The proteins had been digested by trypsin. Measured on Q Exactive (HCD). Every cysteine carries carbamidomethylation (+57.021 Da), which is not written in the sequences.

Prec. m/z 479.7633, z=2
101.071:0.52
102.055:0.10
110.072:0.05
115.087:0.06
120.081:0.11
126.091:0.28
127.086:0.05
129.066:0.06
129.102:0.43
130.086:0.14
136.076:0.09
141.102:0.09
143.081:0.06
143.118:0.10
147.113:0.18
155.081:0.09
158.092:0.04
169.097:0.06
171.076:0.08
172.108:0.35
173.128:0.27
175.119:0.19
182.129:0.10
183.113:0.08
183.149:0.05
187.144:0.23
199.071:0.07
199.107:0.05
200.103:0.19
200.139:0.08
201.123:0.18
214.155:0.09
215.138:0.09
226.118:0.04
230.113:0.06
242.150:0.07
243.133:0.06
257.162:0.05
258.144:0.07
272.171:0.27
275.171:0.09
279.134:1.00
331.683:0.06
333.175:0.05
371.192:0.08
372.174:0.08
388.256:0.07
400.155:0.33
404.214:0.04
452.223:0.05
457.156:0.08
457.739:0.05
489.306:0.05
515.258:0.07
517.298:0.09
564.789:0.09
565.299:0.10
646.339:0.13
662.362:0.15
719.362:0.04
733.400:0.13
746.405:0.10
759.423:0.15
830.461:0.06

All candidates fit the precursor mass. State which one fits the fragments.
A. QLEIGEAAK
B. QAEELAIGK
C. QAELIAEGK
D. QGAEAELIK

C: QAELIAEGK.

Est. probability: 95%
Could also be: QALEIAEGK (confidence 5%)
Peak annotations (top candidate): 101.071 (a1), 102.055 (imm E), 129.102 (y1-H2O), 130.086 (y1-NH3), 147.113 (y1), 172.108 (a2), 200.103 (b2), 333.175 (y3), 371.192 (int. IAEG), 404.214 (y4), 517.298 (y5), 759.423 (y7), 830.461 (y8)